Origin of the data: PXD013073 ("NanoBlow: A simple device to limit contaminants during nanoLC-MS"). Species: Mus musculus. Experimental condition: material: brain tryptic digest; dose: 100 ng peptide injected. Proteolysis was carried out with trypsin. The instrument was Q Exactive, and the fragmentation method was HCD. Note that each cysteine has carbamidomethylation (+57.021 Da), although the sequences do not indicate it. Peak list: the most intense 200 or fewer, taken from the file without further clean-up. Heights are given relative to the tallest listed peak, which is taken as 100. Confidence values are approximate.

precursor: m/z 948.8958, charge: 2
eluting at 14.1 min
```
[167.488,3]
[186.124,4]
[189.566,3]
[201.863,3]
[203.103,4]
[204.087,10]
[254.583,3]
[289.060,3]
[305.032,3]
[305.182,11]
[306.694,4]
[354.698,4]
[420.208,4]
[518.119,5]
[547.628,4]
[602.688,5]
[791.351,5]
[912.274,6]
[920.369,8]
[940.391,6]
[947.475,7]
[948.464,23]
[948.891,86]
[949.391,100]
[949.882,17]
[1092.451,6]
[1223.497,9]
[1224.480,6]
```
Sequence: TEEEGKMDGEGNAEDGTK
Reliability: 0.90
Mods: none; Calculated mass: 1895.7691 Da; Intensity explained: 69%; Backbone bonds with an ion: 6 of 17; Protein match: Sodium channel regulatory subunit beta-2 (Scn2b, Q56A07); Residues: 198-215; Taxon: Mus musculus; Neutral mass: 1895.777 Da; Order taken from the database: T1-K6, G9-E10, G11-E14, G16-K18
Identified fragments: 305.182 = y_3, 420.208 = y_4, 791.351 = y_8, 1092.451 = y_11, 1223.497 = y_12, 920.369 = b_8, 203.103 = a_2, 940.391 = p-NH3^2, 948.891 = p^2, 186.124 = GK internal, 949.391 = p^2 13C